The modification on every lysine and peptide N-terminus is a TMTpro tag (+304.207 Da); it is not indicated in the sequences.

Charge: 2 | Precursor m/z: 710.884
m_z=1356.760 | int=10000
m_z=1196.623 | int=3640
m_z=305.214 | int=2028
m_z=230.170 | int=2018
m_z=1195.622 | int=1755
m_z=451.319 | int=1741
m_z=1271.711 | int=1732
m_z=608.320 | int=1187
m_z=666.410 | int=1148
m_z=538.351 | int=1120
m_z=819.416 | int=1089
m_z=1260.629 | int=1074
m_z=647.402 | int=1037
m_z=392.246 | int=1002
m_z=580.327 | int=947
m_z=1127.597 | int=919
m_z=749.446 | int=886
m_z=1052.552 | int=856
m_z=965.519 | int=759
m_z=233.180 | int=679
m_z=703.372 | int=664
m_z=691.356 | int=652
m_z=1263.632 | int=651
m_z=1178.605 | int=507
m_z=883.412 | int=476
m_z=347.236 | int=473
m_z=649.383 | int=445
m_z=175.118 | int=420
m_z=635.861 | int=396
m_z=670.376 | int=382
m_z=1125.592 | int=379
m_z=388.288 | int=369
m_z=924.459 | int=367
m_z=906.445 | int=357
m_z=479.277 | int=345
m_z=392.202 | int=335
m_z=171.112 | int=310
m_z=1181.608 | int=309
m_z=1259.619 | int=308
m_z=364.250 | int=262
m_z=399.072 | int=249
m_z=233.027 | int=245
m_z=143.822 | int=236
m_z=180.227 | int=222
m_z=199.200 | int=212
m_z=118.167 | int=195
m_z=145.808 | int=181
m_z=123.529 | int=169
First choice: SSEM[+15.9949]QSK
Probability correct: 99%
Modifications: oxidation on M4
Theoretical neutral mass: 1419.7525 Da
Explained intensity: 32%
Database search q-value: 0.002
Protein: Transcription factor 20 (Tcf20, Q9EPQ8)
Residues: 1770-1776
Protein's organism: Mus musculus
Observed mass: 1419.753 Da
Stretches of unproven order: none
Ions assigned:
m_z=1356.760 | int=10000 | ann=unknown
m_z=1196.623 | int=3640 | ann=unknown
m_z=305.214 | int=2028 | ann=tag ion
m_z=230.170 | int=2018 | ann=unknown
m_z=1195.622 | int=1755 | ann=unknown
m_z=451.319 | int=1741 | ann=y1
m_z=1271.711 | int=1732 | ann=unknown
m_z=608.320 | int=1187 | ann=b3
m_z=666.410 | int=1148 | ann=y3
m_z=538.351 | int=1120 | ann=y2
m_z=819.416 | int=1089 | ann=b5-CH4SO
m_z=1260.629 | int=1074 | ann=unknown
m_z=647.402 | int=1037 | ann=unknown
m_z=392.246 | int=1002 | ann=b1
m_z=580.327 | int=947 | ann=a3
m_z=1127.597 | int=919 | ann=unknown
m_z=749.446 | int=886 | ann=y4-CH4SO
m_z=1052.552 | int=856 | ann=unknown
m_z=965.519 | int=759 | ann=y6-CH4SO
m_z=233.180 | int=679 | ann=unknown
m_z=703.372 | int=664 | ann=unknown
m_z=691.356 | int=652 | ann=b4-CH4SO
m_z=1263.632 | int=651 | ann=unknown
m_z=1178.605 | int=507 | ann=unknown
m_z=883.412 | int=476 | ann=b5
m_z=347.236 | int=473 | ann=unknown
m_z=649.383 | int=445 | ann=y3-NH3
m_z=175.118 | int=420 | ann=unknown
m_z=635.861 | int=396 | ann=unknown
m_z=670.376 | int=382 | ann=unknown
m_z=1125.592 | int=379 | ann=unknown
m_z=388.288 | int=369 | ann=unknown
m_z=924.459 | int=367 | ann=unknown
m_z=906.445 | int=357 | ann=b6-CH4SO
m_z=479.277 | int=345 | ann=b2
m_z=392.202 | int=335 | ann=unknown
m_z=171.112 | int=310 | ann=unknown
m_z=1181.608 | int=309 | ann=unknown
m_z=1259.619 | int=308 | ann=unknown
m_z=364.250 | int=262 | ann=a1
m_z=399.072 | int=249 | ann=unknown
m_z=233.027 | int=245 | ann=unknown
m_z=143.822 | int=236 | ann=unknown
m_z=180.227 | int=222 | ann=unknown
m_z=199.200 | int=212 | ann=unknown
m_z=118.167 | int=195 | ann=unknown
m_z=145.808 | int=181 | ann=unknown
m_z=123.529 | int=169 | ann=unknown

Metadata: The origin of the sample is Mus musculus. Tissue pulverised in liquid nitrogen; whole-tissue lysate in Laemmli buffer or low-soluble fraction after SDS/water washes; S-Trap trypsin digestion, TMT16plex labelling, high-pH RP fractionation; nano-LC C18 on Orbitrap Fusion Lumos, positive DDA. Recorded for this sample: strain: C57BL/6J; genotype: wild type; mixed in run: ages 6, 15, 24 and 30 months. Peptides were generated by digestion with trypsin. Instrument | Orbitrap Fusion Lumos.